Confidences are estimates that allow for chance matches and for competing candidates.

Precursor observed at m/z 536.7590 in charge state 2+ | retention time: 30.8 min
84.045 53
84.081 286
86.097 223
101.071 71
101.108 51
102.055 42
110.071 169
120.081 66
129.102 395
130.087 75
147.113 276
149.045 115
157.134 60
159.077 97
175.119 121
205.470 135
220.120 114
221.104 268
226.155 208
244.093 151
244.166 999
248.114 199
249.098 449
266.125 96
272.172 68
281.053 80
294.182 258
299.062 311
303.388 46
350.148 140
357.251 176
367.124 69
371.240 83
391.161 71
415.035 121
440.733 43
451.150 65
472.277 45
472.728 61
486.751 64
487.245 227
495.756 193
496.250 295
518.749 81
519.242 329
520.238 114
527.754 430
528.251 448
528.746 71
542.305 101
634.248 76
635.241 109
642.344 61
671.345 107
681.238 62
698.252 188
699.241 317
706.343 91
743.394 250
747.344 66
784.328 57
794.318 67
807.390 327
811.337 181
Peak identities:
244.166,y2
249.098,b2-NH3
528.251,p-NH3^2
527.754,p-H2O^2
129.102,y1-H2O
807.390,y7
699.241,b6-NH3
84.081,immonium K-NH3
147.113,y1
743.394,y7-CH4SO
86.097,immonium L/I
226.155,y2-H2O
248.114,b2-H2O
698.252,b6-H2O
811.337,b7-H2O
357.251,y3
110.071,immonium H
350.148,b3-NH3
266.125,b2
706.343,y6
130.087,y1-NH3
101.071,a1
451.150,internal-TSM(ox)D
472.728,y8^2
642.344,y6-CH4SO
84.045,immonium Q-NH3
101.108,immonium K
472.277,y4
440.733,y8-CH4SO^2
Leading candidate: QHTSM(ox)DLPK
How sure: very strong
Mods: oxidation on M5 | Formula: C44H73N13O16S | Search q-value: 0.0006 | Protein's organism: Homo sapiens | Precursor neutral mass: 1071.503 Da | Stretches of unproven order: S4-M5

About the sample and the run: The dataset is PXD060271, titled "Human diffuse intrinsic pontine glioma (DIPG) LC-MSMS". The sample analysed here came from Homo sapiens. The peptides come from proteins digested with trypsin. Instrument = Q Exactive HF; fragmentation = HCD.